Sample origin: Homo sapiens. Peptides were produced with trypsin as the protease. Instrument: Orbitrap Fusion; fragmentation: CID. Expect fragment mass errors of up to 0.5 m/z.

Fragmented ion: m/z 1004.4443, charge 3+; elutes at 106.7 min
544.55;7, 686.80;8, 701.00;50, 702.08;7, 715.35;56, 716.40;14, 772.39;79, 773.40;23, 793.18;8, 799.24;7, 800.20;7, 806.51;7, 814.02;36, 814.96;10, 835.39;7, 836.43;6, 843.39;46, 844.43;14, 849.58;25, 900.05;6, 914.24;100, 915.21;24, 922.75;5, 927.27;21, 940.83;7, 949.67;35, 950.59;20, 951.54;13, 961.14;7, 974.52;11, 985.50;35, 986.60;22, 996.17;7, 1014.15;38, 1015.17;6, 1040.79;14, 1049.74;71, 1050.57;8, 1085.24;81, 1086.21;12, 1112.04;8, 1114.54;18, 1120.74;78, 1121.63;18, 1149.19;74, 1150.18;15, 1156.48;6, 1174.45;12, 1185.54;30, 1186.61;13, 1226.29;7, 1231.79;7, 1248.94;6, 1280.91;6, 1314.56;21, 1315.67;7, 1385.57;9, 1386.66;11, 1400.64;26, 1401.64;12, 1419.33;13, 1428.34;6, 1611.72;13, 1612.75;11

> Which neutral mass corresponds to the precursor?
That works out to 3010.311 Da: (m/z − 1.00728) × 3.

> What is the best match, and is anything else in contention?
[+229.1629]-RFSFC[+57.0215]C[+57.0215]SPEPEAEAEAAAGPGPC[+57.0215]ER - near certain, 99%

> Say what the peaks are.
544.55 -> b6(2+), 701.00 -> b9(2+), 715.35 -> y6, 716.40 -> y6 M+1, 772.39 -> y7, 773.40 -> y7 M+1, 806.51 -> y16(2+), 814.02 -> b11(2+), 843.39 -> y8, 844.43 -> y8 M+1, 849.58 -> b12(2+), 914.24 -> b13(2+) or y9, 949.67 -> b14(2+), 985.50 -> y10, 986.60 -> y10 M+1, 1014.15 -> b15(2+), 1049.74 -> b16(2+), 1085.24 -> b17(2+), 1114.54 -> y11, 1120.74 -> b18(2+), 1149.19 -> b19(2+), 1156.48 -> b7-18, 1174.45 -> b7, 1185.54 -> y12, 1186.61 -> y12 M+1, 1226.29 -> b21(2+), 1314.56 -> y13, 1315.67 -> y13 M+1, 1385.57 -> y14, 1400.64 -> b9, 1401.64 -> b9 M+1, 1419.33 -> b24(2+), 1611.72 -> y16, 1612.75 -> y16 M+1

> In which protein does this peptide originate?
Sequestosome-1 (SQSTM1, Q13501), residues 22 to 46.

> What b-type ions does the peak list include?
b6, b7, b9, b11, b12, b14, b15, b16, b17, b18, b19, b21 and b24.